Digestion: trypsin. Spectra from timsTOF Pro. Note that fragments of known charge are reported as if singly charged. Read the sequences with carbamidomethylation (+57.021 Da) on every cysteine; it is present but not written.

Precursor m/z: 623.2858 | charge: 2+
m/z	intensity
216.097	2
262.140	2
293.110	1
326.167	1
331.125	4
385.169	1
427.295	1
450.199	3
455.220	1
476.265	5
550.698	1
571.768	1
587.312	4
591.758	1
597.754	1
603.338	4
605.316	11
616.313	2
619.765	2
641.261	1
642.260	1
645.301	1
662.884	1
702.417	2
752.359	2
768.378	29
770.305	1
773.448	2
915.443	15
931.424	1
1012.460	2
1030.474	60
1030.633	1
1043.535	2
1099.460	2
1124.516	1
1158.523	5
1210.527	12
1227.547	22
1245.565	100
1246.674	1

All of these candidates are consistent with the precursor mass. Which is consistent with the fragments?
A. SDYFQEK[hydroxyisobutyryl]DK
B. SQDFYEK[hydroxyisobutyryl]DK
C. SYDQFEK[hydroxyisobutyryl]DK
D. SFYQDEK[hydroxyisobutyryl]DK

B; SQDFYEK[hydroxyisobutyryl]DK. Count of matched b and y ions: 7 for A, 12 for B, 7 for C and 7 for D.

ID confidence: good, 90%
Fragment annotation: 1245.565 -> prec | 1030.474 -> y7 | 768.378 -> y5 | 915.443 -> y6 | 605.316 -> y4 | 476.265 -> y3 | 1158.523 -> y8 | 331.125 -> b3 | 587.312 -> y4-H2O | 1012.460 -> y7-H2O | 1099.460 -> b8 | 262.140 -> y2 | 216.097 -> b2 | 770.305 -> b6 | 641.261 -> b5